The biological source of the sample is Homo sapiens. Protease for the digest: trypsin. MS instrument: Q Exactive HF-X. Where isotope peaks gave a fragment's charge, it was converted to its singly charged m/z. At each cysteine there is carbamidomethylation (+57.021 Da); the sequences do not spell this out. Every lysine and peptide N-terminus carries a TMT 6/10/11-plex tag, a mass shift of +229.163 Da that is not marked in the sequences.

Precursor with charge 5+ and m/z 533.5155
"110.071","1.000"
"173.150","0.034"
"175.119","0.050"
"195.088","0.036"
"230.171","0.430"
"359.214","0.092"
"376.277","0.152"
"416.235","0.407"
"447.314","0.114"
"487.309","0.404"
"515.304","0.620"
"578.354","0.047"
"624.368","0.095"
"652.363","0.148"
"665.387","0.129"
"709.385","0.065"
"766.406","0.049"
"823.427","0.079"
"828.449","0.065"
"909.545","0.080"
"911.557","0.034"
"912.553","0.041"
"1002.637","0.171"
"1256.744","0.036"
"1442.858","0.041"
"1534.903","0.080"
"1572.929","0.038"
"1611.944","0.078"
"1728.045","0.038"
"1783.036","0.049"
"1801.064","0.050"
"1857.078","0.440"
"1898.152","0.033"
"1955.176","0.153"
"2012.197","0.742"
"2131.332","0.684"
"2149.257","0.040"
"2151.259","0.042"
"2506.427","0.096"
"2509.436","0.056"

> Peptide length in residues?
Number of residues: 17.

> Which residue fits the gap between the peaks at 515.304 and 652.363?
The residue matching the gap of 137.059 is histidine (H), residue mass 137.059.

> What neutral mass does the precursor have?
By the relation M = (m/z − 1.00728) × 5, M is 2662.541 Da.

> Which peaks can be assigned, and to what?
- Imm-H, 110.071
- int. HG, 195.088
- intact tag, 230.171
- b1, 359.214
- y1, 376.277
- b2, 416.235
- y2, 447.314
- a3, 487.309
- b3, 515.304
- y3, 578.354
- a4, 624.368
- b4, 652.363
- y4, 665.387
- b5, 709.385
- b6, 766.406
- b7, 823.427
- y5, 828.449
- b12-H2O++, 909.545
- y10-NH3++, 912.553
- y7, 1256.744
- y9, 1728.045
- y11, 1898.152
- y12, 1955.176
- y13, 2012.197
- y14, 2149.257

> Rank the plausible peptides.
EGVHGGGLNKKAYSMAK 0.99

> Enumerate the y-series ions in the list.
y1, y2, y3, y4, y5, y7, y9, y11, y12, y13 and y14.

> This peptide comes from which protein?
Profilin-2 (PFN2, P35080), residues 117 to 133.

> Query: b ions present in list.
b1, b2, b3, b4, b5, b6 and b7.

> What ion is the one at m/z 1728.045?
The signal at m/z 1728.045 is annotated y9: the last 9 residues (NKKAYSMAK), charge 1+.